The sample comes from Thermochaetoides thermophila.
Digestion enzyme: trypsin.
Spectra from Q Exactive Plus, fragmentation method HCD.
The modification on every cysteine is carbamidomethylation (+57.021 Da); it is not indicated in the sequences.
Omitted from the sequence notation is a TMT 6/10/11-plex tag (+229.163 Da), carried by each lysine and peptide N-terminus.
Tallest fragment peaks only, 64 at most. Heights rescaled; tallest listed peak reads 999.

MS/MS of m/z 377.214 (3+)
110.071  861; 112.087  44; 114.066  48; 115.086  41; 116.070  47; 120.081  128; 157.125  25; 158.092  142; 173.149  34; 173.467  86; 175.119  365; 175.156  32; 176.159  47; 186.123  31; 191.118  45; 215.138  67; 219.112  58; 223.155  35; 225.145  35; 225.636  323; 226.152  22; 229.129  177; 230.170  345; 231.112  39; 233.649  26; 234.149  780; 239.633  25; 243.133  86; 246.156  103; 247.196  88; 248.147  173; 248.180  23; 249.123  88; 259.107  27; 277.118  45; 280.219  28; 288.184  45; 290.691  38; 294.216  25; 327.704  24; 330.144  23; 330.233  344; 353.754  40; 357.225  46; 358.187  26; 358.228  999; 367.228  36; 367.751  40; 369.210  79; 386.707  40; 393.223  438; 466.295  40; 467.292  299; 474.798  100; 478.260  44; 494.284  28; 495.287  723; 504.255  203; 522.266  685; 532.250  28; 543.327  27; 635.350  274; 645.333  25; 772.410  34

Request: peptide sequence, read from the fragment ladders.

Neutral mass 1128.620 Da (precursor m/z 377.214, 3+).

y-ion ladder, read starting at the C-terminus, from H2O plus a proton (19.018):
y1 175.119: +156.101 = R
y2 246.156: +71.037 = A
y3 393.223: +147.067 = F
y4 522.266: +129.043 = E
y5 635.350: +113.084 = L/I
y6 772.410: +137.060 = H
MH+ minus the last y ion: 357.22 = Q with the terminal +229.16

Reading the b ions from the N-terminus, with a proton (1.007) as the start:
b1 358.228: +357.221 = Q with the terminal +229.16
b2 495.287: +137.059 = H

The peptide QHLEFAR is the match, with a theoretical mass of 1128.624 Da. The steps do not tell L from I, so the letters chosen there are not shown by the ladders.

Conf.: 99%
Interpreted peaks: 358.228 (b(1)) | 110.071 (H immonium) | 495.287 (b(2)) | 522.266 (y(4)) | 393.223 (y(3)) | 175.119 (y(1)) | 230.170 (cleaved tag) | 330.233 (a(1)) | 467.292 (a(2)) | 635.350 (y(5)) | 504.255 (y(4)-H2O) | 229.129 (y(2)-NH3) | 248.147 (b(2) 2+) | 158.092 (y(1)-NH3) | 120.081 (F immonium) | 246.156 (y(2)) | 249.123 (int. EF-CO) | 243.133 (int. LE) | 369.210 (b(4) 2+) | 215.138 (int. LE-CO) | 219.112 (int. FA) | 277.118 (int. EF) | 191.118 (int. FA-CO) | 478.260 (b(6) 2+) | 112.087 (R-NH3 immonium) | 386.707 (y(6) 2+) | 772.410 (y(6)) | 259.107 (int. EF-H2O) | 239.633 (b(2)-NH3 2+)